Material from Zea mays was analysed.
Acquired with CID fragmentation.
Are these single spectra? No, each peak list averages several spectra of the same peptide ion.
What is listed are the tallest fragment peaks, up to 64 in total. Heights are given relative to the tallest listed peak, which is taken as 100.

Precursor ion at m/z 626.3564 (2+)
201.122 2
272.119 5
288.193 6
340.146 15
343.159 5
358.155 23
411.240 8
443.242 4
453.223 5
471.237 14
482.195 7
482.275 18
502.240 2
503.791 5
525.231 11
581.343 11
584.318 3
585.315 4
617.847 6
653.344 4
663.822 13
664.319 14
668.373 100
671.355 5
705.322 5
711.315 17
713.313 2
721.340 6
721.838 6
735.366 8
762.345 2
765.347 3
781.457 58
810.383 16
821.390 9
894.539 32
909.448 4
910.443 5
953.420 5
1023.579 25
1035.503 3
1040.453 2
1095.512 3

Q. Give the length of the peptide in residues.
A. Length: 11 residues.

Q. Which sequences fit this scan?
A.
1) EVELISVAVHR [confident, 99%]

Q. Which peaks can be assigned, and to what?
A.
y3: 411.24
y4: 482.28
y5: 581.34
y6: 668.37
y7: 781.46
y8: 894.54
y9: 1023.58
b3: 358.16
b4: 471.24
b5: 584.32
b6: 671.36
b3-H2O: 340.15
b4-H2O: 453.22
b6-H2O: 653.34
a2: 201.12
a4: 443.24

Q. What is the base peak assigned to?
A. The peak at m/z 668.373 is y6: the last 6 residues (SVAVHR), charge 1+.

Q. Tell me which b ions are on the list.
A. b3, b4, b5 and b6.

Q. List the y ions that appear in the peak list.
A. y3, y4, y5, y6, y7, y8 and y9.